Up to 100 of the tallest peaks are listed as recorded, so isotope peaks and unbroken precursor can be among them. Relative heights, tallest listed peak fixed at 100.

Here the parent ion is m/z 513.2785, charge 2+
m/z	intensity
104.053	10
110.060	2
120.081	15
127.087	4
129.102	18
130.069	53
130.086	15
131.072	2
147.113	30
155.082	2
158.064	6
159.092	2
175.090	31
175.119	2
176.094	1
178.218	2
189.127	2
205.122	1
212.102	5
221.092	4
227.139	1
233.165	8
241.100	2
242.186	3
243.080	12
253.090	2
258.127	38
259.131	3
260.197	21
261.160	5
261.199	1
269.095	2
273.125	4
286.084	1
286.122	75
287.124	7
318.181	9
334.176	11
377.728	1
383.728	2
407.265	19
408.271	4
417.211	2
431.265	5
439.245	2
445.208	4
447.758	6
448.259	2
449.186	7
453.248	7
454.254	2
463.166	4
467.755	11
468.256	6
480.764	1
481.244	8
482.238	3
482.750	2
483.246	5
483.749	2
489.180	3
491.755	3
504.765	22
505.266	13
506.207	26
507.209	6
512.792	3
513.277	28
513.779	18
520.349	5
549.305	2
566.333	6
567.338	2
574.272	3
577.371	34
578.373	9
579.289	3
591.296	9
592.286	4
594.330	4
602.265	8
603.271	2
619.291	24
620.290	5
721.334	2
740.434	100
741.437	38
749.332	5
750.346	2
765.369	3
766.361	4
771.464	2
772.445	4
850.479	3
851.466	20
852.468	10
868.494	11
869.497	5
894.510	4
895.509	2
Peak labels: 147.113 is y1 +K, 260.197 is y2 +L, 407.265 is y3 +F, 520.349 is y4 +L, 577.371 is y5 +G, 740.434 is y6 +Y, 868.494 is y7 +Q, 158.064 is b1 +[+26.0157]-M, 286.122 is b2 +Q, 449.186 is b3 +Y, 506.207 is b4 +G, 619.291 is b5 +L, 766.361 is b6 +F, 129.102 is y1-18, 130.086 is y1-17, 242.186 is y2-18, 851.466 is y7-17, 269.095 is b2-17, 489.180 is b4-17, 602.265 is b5-17, 749.332 is b6-17, 130.069 is a1, 258.127 is a2, 591.296 is a5, 504.765 is precursor-17^2+, 513.277 is precursor^2+, 221.092 is int(YG), 233.165 is int(LF-28), 261.160 is int(LF), 318.181 is int(GLF), 334.176 is int(YGL), 431.265 is int(GLFL), 481.244 is int(YGLF), 104.053 is immonium M, 120.081 is immonium F, 131.072 is a1 isotope, 259.131 is a2 isotope, 261.199 is y2 isotope, 287.124 is b2 isotope, 408.271 is y3 isotope, 505.266 is precursor-17^2+ isotope, 507.209 is b4 isotope, 513.779 is precursor^2+ isotope, 578.373 is y5 isotope, 603.271 is b5-17 isotope, 620.290 is b5 isotope, 741.437 is y6 isotope, 852.468 is y7-17 isotope, 869.497 is y7 isotope
Hits: {"[+26.0157]-MQYGLFLK": 0.90}
PTMs: an acetaldehyde adduct on the N-terminus | Calculated monoisotopic mass: 1024.5416 Da | Error: +0.9 ppm | Intensity explained: 80% | Bond coverage: 7 of 7 | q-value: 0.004 | Precursor neutral mass: 1024.542 Da | Residues whose order the peaks leave open: none

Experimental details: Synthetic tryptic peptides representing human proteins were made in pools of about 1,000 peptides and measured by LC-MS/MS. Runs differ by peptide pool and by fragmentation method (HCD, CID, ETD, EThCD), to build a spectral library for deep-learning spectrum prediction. The sample: run type: standard; material: synthetic tryptic peptide pool. Setup: Orbitrap Fusion ETD, HCD. The sample consists of synthetic peptides.